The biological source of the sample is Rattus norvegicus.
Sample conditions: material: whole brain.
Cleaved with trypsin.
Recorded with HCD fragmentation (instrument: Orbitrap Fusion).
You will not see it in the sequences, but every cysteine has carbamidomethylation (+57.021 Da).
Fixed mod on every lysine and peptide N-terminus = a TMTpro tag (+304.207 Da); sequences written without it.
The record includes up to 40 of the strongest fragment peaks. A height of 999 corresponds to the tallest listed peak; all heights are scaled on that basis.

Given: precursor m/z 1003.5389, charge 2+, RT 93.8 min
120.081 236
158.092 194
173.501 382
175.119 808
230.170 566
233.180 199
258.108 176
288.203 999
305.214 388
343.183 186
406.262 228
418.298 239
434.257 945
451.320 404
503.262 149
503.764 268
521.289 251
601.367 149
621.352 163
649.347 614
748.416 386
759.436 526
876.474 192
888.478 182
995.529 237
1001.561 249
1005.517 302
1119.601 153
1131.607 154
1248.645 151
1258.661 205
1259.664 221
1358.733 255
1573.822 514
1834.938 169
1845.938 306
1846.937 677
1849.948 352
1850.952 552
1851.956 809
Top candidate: ESQVQELEASLAELR
Estimated confidence: firm
Monoisotopic mass: 2005.0652 Da
Error: -1.0 ppm
Bond coverage: 11 of 14
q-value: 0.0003
Protein: Golgin subfamily A member 2 (Golga2, Q62839)
Protein positions: 429-443
Protein's organism: Rattus norvegicus
Residues the ladder does not order: A9-S10, L11-E13
Fragment annotation: 288.203 (y2), 434.257 (b1), 175.119 (y1), 649.347 (b3), 759.436 (y7), 305.214 (tag ion), 748.416 (b4), 1005.517 (b6), 521.289 (b2), 1001.561 (y9), 406.262 (a1), 1259.664 (y11 M+1), 1258.661 (y11), 158.092 (y1-17), 876.474 (b5), 888.478 (y8), 258.108 (internal QE), 621.352 (a3), 601.367 (y5)